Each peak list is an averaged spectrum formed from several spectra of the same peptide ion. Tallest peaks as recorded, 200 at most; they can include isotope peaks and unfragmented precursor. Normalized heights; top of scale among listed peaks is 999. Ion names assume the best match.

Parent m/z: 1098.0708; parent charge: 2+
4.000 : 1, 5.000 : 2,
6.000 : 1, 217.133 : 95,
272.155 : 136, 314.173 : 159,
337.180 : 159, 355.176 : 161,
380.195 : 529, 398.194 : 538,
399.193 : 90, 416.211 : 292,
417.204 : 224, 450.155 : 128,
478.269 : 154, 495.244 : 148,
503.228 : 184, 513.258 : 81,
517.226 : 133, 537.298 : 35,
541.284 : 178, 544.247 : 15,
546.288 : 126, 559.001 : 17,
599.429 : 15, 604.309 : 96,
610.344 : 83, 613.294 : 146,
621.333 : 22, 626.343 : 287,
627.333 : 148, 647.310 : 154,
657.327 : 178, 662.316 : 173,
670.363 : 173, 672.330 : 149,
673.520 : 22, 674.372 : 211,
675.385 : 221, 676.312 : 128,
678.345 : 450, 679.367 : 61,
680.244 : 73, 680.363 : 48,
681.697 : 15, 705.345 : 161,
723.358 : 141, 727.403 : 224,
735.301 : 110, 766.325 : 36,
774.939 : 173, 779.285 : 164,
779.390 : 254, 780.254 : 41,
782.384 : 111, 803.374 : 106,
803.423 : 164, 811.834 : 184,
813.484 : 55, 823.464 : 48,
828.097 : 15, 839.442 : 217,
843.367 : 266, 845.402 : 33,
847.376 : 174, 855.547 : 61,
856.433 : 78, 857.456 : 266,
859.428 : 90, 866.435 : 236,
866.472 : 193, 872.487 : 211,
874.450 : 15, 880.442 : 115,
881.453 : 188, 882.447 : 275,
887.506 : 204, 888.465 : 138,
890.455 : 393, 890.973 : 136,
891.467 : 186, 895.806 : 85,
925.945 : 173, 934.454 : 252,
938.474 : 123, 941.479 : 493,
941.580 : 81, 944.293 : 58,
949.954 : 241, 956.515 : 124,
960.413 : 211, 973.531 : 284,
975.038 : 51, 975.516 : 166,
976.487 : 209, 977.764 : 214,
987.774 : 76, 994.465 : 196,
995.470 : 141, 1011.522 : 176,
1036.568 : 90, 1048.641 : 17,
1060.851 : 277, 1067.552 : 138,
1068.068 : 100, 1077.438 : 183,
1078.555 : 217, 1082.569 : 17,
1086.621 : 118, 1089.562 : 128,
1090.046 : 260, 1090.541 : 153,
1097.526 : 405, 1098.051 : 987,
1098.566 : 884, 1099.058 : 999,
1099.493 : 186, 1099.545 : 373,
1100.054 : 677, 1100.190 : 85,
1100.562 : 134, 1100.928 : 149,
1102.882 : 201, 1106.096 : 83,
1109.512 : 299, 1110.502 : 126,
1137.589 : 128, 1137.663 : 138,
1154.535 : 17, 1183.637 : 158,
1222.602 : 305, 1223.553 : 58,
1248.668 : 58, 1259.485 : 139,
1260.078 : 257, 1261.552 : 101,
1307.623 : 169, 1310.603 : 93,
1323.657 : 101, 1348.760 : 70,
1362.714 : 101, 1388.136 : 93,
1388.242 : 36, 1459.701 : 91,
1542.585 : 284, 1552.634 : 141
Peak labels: 478.269: y4 | 678.345: y6 +AE | 779.390: y7 +T | 866.435: y8 +S | 994.465: y9 +Q | 1109.512: y10 +D | 1222.602: y11 +I | 890.455: y16(2+) | 416.211: b5 | 513.258: b6 +P | 626.343: b7 +L | 727.403: b8 +T | 874.450: b9 +F | 973.531: b10 +V | 1086.621: b11 +I | 314.173: y3-NH3 | 976.487: y9-H2O | 881.453: y16-H2O(2+) | 398.194: b5-H2O | 495.244: b6-H2O | 856.433: b9-H2O | 1183.637: b12-H2O | 1089.562: parent-NH3(2+) | 1098.051: parent(2+) | 399.193: b5-H2O 13C | 995.470: y9 13C | 1090.046: parent-NH3(2+) 13C | 1090.541: parent-NH3(2+) 13C2 | 1098.566: parent(2+) 13C | 1099.058: parent(2+) 13C2 | 1099.545: parent(2+) 13C3 | 1110.502: y10 13C
Candidates, best first:
1. AAATTPLTFVIDQSTAEFVGR - 99%
Mods: none
Formula: C98H155N25O32
Backbone bonds with an ion: 12 of 20
Stretches of unproven order: A1-T5, A16-E17, F18-R21

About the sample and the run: The sample originates from Zea mays. Fragmentation | CID.